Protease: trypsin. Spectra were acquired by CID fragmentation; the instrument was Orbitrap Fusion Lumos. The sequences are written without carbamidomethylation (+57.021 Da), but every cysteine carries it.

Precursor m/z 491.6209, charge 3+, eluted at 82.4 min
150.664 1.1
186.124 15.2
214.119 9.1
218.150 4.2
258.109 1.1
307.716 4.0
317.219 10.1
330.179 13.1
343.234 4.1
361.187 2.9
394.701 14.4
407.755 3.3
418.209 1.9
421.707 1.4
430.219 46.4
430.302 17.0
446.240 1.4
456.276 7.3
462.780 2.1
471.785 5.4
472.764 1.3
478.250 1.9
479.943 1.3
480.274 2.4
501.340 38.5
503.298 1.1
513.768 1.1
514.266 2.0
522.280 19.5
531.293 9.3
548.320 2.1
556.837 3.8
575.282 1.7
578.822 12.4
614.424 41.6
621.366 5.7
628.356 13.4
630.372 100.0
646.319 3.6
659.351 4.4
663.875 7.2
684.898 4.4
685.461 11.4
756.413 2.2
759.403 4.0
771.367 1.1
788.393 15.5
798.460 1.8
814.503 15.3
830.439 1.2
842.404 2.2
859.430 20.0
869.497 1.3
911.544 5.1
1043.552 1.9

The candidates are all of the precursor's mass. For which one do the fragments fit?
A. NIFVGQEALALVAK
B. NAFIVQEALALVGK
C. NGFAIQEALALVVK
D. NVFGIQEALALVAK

NVFGIQEALALVAK, listed as D. Matches (b and y ions) = 16 for A, 1 for B, 0 for C and 21 for D.

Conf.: 0.99
Labelled peaks:
* 186.124 = a2
* 214.119 = b2
* 218.150 = y2
* 258.109 = int(QE)
* 307.716 = y6++
* 317.219 = y3
* 343.234 = y7++
* 361.187 = b3
* 407.755 = y8++
* 418.209 = b4
* 430.302 = y4
* 446.240 = int(FGIQ)
* 462.780 = y9-H2O++
* 471.785 = y9++
* 501.340 = y5
* 503.298 = a5
* 514.266 = b5-NH3
* 531.293 = b5
* 548.320 = y11-NH3++
* 556.837 = y11++
* 614.424 = y6
* 621.366 = y12-H2O++
* 630.372 = y12++
* 659.351 = b6
* 685.461 = y7
* 771.367 = b7-NH3
* 788.393 = b7
* 814.503 = y8
* 842.404 = b8-NH3
* 859.430 = b8
* 1043.552 = b10